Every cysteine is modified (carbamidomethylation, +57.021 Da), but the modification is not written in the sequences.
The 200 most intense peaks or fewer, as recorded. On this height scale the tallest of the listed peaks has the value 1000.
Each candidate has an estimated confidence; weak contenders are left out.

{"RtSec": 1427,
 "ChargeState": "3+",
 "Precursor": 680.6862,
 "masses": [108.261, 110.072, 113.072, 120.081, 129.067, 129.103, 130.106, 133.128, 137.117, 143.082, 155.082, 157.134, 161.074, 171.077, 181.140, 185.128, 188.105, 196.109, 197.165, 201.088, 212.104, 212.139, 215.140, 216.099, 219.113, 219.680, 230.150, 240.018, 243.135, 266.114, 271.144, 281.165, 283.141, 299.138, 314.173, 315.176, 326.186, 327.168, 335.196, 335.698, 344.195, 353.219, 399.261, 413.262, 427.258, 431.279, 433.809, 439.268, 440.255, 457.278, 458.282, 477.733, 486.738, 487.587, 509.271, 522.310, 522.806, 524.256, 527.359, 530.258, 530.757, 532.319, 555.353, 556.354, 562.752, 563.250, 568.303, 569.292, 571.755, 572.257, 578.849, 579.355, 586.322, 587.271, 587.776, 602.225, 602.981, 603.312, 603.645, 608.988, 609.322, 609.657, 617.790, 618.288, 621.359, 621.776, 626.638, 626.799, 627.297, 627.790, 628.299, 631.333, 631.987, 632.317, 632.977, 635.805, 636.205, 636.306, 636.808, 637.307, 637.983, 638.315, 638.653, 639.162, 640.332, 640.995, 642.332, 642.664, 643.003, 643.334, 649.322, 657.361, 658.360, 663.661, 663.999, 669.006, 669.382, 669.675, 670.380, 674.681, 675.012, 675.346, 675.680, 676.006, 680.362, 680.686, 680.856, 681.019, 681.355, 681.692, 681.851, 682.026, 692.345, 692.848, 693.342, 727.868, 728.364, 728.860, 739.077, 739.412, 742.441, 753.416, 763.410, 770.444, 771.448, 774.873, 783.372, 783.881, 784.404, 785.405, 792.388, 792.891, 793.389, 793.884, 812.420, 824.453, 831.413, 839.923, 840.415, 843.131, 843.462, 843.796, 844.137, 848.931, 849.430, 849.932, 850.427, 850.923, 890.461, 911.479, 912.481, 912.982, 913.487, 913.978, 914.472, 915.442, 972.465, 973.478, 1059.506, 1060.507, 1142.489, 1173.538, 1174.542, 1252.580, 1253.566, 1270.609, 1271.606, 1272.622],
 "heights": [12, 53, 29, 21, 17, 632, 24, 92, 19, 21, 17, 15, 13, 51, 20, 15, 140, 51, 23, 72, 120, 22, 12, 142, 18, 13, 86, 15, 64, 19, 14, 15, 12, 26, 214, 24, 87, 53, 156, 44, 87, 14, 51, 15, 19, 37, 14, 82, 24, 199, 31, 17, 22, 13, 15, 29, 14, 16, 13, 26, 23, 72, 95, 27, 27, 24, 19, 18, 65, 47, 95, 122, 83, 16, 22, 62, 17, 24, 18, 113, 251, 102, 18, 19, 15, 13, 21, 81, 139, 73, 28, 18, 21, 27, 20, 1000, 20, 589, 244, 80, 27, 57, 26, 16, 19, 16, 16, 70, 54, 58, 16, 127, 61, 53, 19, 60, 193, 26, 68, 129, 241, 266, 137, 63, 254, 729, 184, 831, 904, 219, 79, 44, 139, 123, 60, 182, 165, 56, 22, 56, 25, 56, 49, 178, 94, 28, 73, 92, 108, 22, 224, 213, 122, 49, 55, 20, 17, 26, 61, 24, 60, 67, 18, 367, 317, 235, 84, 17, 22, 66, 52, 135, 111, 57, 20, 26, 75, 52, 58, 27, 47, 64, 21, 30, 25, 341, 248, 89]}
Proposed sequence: NTKLEAIPNSGMDHTQRK, confident, 99%
Modifications: none
Calculated mass: 2039.0218 Da
Precursor error: +7.3 ppm
Backbone bonds with an ion: 14 of 17
From protein: Choline transporter-like protein 1 (SLC44A1, Q8WWI5)
Protein positions: 73-90
Marked peaks: y3 431.28; y4 532.32; y5 669.38; y5²⁺ 335.20; y6 784.40; y7 915.44; y8 972.47; y8²⁺ 486.74; y9 1059.51; y9²⁺ 530.26; y10 1173.54; y10²⁺ 587.27; y11 1270.61; y11²⁺ 635.81; y12²⁺ 692.35; y13²⁺ 727.87; y14²⁺ 792.39; y15²⁺ 848.93; y16²⁺ 912.98; y16³⁺ 608.99; b2 216.10; b3 344.20; b4 457.28; b5 586.32; b6 657.36; b7 770.44; y1-H2O 129.10; y3-H2O 413.26; y8-H2O²⁺ 477.73; y11-H2O 1252.58; y11-NH3 1253.57; y11-H2O²⁺ 626.80; y11-NH3²⁺ 627.30; y14-H2O²⁺ 783.37; y14-NH3²⁺ 783.88; y15-H2O²⁺ 839.92; y15-NH3²⁺ 840.42; b3-H2O 326.19; b3-NH3 327.17; b4-H2O 439.27; b4-NH3 440.26; b5-H2O 568.30; b5-NH3 569.29; b6-NH3 640.33; b7-NH3 753.42; a2 188.11; parent-H2O³⁺ 674.68; parent-NH3³⁺ 675.01; parent³⁺ 680.69; int AI-CO 157.13; int AI 185.13; int EA 201.09; int PN 212.10; int TK-H2O 212.14; int LE-CO 215.14; int TK 230.15; int LE 243.14; int PNS 299.14; int LEA 314.17; int LEAI 427.26; int PNSGMD 602.23; H immonium 110.07; y1-H2O+i 130.11; int LEA+i 315.18; y5²⁺+i 335.70; b4+i 458.28; y9²⁺+i 530.76; y10²⁺+i 587.78; y11²⁺+i 636.31; y11²⁺+2i 636.81; y11²⁺+3i 637.31; b6+i 658.36; y5+i 670.38; parent-NH3³⁺+i 675.35; parent-NH3³⁺+2i 675.68; parent³⁺+i 681.02; parent³⁺+2i 681.36; parent³⁺+3i 681.69; y12²⁺+i 692.85; y13²⁺+i 728.36; y13²⁺+2i 728.86; b7+i 771.45; y6+i 785.41; y14²⁺+i 792.89; y14²⁺+2i 793.39; y14²⁺+3i 793.88; y15²⁺+i 849.43; y15²⁺+2i 849.93; y15²⁺+3i 850.43; y16²⁺+i 913.49; y9+i 1060.51; y10+i 1174.54; y11+i 1271.61

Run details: Taxonomy: Homo sapiens. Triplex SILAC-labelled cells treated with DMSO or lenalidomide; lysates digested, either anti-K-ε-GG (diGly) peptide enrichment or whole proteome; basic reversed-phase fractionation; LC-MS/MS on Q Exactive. Conditions of this sample: extract: whole proteome; method: triplex SILAC (light/medium/heavy), basic reversed-phase fractionation, Q Exactive; silac mix: light DMSO, medium lenalidomide 1 uM, heavy lenalidomide 10 uM; fraction: 21. The peptides come from proteins digested with trypsin. Note that fragmentation was by HCD.